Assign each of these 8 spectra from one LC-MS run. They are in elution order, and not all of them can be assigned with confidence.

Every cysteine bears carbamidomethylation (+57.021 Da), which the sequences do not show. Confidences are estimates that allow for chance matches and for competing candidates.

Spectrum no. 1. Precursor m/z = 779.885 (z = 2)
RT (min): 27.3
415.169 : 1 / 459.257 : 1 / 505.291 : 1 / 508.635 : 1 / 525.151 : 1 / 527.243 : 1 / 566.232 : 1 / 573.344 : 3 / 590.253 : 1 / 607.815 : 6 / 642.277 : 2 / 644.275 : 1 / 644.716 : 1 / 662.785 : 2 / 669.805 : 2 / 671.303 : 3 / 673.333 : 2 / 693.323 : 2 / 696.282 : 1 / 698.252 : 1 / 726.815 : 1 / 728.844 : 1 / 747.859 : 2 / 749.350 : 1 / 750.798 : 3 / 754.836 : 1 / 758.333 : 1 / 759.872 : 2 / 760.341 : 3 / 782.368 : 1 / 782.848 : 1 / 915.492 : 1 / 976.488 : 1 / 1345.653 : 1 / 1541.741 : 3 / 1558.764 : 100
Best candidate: NVMPSDNIDELRR, 0.90
Ions assigned: y(4) at 573.344, y(10)++ at 607.815, b(6) at 644.275, y(11)++ at 673.333, y(7) at 915.492, y(11) at 1345.653, parent at 1558.764

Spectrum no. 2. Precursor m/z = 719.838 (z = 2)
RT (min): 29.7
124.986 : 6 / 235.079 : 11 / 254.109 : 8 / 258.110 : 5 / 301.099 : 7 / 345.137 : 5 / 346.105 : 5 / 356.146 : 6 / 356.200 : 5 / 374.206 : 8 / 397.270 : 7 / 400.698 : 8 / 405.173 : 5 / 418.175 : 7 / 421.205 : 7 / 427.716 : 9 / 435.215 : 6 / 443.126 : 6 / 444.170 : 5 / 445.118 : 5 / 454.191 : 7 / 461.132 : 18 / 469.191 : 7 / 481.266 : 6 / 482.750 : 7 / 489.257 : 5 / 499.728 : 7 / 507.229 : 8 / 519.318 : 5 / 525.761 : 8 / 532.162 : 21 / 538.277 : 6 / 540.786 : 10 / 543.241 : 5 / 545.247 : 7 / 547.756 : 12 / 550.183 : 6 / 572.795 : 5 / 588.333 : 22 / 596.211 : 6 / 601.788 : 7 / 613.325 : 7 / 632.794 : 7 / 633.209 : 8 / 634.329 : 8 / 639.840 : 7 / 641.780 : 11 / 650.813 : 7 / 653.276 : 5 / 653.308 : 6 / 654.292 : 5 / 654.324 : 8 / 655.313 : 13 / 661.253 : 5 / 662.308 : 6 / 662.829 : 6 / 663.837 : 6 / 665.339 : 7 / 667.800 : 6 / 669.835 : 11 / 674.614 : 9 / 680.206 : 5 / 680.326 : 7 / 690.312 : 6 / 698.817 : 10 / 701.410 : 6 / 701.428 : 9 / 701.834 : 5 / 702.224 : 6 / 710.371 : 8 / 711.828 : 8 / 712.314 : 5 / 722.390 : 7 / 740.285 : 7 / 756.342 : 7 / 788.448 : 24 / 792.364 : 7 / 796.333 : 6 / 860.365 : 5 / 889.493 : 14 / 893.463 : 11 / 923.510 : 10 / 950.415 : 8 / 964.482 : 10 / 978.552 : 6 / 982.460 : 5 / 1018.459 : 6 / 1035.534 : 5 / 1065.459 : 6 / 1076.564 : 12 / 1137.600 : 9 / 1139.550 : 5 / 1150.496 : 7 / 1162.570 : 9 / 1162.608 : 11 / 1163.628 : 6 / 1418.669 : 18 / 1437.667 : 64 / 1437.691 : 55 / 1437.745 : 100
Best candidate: EM[+15.9949]SDATSIAAGELK, 0.99
Ions assigned: b(3)-H2O at 346.105, b(4)-H2O at 461.132, b(5)-H2O at 532.162, y(11)++ at 538.277, b(5) at 550.183, y(12)-H2O++ at 572.795, y(6) at 588.333, b(6)-H2O at 633.209, y(13)++ at 655.313, y(7) at 701.410, y(8) at 788.448, y(9) at 889.493, y(12) at 1162.608

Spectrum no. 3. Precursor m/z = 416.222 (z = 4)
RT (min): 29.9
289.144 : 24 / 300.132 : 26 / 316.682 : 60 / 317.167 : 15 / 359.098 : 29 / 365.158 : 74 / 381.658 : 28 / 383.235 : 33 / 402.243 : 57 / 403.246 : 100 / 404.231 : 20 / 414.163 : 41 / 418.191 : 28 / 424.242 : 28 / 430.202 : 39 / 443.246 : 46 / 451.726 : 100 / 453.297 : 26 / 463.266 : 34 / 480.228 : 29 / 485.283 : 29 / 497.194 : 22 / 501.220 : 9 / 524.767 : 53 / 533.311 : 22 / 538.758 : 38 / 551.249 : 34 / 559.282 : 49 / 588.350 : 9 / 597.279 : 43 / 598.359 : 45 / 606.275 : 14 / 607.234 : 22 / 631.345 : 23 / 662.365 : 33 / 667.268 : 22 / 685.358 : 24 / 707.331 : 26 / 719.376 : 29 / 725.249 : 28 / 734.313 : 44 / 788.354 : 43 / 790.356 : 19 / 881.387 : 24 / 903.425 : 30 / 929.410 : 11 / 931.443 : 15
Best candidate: LGKDRDDEFAILNR, 0.60
Ions assigned: y(3) at 402.243, b(9)++ at 538.758, b(6) at 685.358

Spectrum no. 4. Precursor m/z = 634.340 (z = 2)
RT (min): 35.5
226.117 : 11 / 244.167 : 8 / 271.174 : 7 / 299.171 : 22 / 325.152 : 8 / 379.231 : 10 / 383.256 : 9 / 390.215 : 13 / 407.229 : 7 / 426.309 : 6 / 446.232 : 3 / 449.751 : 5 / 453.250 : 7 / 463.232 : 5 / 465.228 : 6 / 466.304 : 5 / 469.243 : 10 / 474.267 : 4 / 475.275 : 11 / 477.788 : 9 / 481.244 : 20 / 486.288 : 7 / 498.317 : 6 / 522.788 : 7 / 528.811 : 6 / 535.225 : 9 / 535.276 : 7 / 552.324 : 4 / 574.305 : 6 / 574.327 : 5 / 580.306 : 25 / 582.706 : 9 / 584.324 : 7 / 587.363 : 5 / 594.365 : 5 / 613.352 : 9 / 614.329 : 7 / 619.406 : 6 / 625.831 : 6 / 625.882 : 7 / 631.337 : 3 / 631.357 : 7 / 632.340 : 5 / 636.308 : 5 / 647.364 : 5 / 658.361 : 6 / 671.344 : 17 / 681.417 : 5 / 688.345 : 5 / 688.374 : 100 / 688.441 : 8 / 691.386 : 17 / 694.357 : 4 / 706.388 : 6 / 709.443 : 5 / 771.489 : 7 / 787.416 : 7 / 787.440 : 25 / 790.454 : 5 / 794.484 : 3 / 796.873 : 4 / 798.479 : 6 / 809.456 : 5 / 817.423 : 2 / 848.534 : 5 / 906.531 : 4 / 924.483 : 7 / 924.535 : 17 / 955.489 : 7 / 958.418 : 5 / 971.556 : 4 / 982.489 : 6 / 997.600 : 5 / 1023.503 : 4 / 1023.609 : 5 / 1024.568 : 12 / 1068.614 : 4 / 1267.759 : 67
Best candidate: [-17.0265]-QALGQVGGALSQR, 0.90
Ions assigned: internal LGQ at 299.171, y(3) at 390.215, a(5) at 453.250, b(5)-H2O at 463.232, b(5) at 481.244, y(5) at 574.327, b(6) at 580.306, y(6)-H2O at 613.352, y(6)-NH3 at 614.329, parent-NH3++ at 625.831, y(6) at 631.357, y(7)-NH3 at 671.344, y(7) at 688.374, b(8) at 694.357, y(8) at 787.440, y(10)-NH3 at 955.489

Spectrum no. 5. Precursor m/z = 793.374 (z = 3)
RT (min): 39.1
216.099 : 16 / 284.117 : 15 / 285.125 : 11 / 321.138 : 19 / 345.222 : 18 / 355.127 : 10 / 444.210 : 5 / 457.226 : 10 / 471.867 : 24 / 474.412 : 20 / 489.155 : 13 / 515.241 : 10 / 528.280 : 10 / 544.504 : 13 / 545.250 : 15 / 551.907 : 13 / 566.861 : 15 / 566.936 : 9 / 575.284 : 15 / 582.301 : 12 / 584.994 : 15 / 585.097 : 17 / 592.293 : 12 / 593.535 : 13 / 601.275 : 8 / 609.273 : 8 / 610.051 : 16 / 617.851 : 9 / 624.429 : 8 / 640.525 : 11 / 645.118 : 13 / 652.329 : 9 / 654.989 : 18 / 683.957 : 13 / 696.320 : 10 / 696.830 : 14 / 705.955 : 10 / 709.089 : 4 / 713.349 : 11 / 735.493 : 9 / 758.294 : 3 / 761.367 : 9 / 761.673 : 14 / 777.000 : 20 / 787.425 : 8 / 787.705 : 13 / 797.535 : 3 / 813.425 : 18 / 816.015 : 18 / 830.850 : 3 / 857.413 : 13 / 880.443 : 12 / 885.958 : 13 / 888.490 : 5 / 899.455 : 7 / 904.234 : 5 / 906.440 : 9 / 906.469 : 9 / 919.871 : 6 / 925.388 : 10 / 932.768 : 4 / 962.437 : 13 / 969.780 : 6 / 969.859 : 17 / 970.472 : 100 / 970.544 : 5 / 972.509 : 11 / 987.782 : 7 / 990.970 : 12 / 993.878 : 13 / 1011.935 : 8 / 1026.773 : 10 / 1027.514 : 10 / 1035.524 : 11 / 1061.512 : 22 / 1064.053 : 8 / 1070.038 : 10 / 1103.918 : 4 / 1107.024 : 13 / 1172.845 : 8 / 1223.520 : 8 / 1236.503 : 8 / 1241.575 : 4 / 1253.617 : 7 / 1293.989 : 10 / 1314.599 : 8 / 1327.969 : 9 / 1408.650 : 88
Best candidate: AWQQSQQLPADGYLSNDMVAR, 0.60
Ions assigned: y(3) at 345.222, b(5) at 601.275, y(13)-NH3++ at 696.320, y(14)++ at 761.367, parent-NH3+++ at 787.705, y(16)-H2O++ at 880.443, b(8) at 970.472, y(11)-NH3 at 1223.520, y(13) at 1408.650

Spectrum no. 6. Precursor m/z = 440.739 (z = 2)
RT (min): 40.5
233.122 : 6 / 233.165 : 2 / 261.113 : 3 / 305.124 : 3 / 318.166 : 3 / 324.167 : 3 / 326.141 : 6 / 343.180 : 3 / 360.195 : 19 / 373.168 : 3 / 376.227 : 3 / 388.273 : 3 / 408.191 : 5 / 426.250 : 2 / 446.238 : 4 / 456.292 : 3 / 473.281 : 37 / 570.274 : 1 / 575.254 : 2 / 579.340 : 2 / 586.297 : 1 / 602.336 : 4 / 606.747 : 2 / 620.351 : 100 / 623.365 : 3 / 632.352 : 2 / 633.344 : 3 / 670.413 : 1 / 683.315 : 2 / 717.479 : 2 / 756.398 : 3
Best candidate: LM[+15.9949]FGLAGR, 0.70
Ions assigned: b(3) at 408.191, y(5) at 473.281, y(6) at 620.351

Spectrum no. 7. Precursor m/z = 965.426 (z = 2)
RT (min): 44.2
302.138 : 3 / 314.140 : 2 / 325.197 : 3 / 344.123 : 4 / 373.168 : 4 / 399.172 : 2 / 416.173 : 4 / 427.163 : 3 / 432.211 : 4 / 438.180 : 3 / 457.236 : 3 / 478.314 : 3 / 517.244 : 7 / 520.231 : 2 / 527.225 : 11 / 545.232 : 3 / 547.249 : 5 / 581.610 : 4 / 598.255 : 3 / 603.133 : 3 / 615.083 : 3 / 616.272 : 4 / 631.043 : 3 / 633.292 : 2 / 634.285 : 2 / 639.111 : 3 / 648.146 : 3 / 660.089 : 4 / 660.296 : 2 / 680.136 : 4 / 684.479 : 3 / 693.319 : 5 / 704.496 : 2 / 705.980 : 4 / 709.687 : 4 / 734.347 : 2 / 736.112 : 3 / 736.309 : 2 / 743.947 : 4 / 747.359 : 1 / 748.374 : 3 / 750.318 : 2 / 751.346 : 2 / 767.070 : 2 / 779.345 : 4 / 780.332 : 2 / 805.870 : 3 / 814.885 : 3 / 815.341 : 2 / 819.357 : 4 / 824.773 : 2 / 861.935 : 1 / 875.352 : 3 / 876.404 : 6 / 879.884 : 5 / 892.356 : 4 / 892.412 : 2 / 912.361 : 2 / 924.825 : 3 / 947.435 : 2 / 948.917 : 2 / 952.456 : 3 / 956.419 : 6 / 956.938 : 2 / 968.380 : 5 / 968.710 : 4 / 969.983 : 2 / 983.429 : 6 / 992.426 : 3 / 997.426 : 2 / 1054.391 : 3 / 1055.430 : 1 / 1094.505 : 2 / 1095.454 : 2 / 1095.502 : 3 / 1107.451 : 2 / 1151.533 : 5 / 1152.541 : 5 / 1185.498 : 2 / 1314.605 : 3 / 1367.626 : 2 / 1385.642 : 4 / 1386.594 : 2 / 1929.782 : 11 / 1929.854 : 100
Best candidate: TAEGWAYGFAELDSEQR, 0.90
Ions assigned: b(3) at 302.138, a(5) at 517.244, b(5)-H2O at 527.225, b(5) at 545.232, b(6)-H2O at 598.255, b(6) at 616.272, y(5) at 634.285, y(12)++ at 693.319, y(6) at 747.359, b(7) at 779.345, y(14)-H2O++ at 805.870, y(14)++ at 814.885, y(7) at 876.404, y(8) at 947.435, parent-H2O++ at 956.419, parent-NH3++ at 956.938, b(9) at 983.429, y(9) at 1094.505, y(10) at 1151.533, y(10) 13C at 1152.541, y(11) at 1314.605, y(12)-H2O at 1367.626, y(12) at 1385.642, parent at 1929.854

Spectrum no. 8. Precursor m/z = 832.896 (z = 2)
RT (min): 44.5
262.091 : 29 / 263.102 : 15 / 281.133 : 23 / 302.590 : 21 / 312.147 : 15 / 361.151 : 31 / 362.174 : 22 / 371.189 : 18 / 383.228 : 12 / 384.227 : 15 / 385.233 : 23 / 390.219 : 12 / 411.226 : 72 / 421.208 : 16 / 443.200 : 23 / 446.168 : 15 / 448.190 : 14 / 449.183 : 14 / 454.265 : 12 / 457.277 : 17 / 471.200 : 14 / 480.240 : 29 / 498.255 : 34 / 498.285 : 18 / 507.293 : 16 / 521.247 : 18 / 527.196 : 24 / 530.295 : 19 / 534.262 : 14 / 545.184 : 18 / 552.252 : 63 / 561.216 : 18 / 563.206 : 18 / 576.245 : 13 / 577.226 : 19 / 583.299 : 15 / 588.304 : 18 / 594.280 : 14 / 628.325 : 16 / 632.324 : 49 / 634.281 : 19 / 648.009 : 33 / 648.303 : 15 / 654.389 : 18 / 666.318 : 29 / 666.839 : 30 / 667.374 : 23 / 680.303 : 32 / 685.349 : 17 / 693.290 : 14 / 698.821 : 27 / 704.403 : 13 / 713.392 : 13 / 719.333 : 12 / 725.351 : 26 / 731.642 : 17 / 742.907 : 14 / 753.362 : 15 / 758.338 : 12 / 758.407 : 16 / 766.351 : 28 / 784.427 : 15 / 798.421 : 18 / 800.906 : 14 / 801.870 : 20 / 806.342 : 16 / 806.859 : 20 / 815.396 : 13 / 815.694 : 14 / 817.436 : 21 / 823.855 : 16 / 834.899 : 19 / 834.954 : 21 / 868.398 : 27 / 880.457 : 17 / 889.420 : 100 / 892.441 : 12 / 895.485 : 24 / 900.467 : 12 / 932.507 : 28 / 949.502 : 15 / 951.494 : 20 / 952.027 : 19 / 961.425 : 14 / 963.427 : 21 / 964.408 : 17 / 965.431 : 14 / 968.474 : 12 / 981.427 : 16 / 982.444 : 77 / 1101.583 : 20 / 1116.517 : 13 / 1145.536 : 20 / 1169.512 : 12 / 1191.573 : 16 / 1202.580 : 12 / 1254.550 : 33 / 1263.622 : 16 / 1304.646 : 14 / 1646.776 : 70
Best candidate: [-17.0265]-QSIVSWNTSQFDGGR, 0.50
Ions assigned: a(4) at 383.228, b(4) at 411.226, b(5)-H2O at 480.240, b(5) at 498.255, b(6)-H2O at 666.318, y(13)-NH3++ at 725.351, y(7) at 766.351, y(9)-H2O at 963.427, y(9)-NH3 at 964.408, y(9) at 981.427, y(11) at 1254.550

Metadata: Sample from Caulobacter vibrioides NA1000. Recorded for this sample: strain: NA1000; medium: PYE. Digest: trypsin. MS instrument: timsTOF Pro.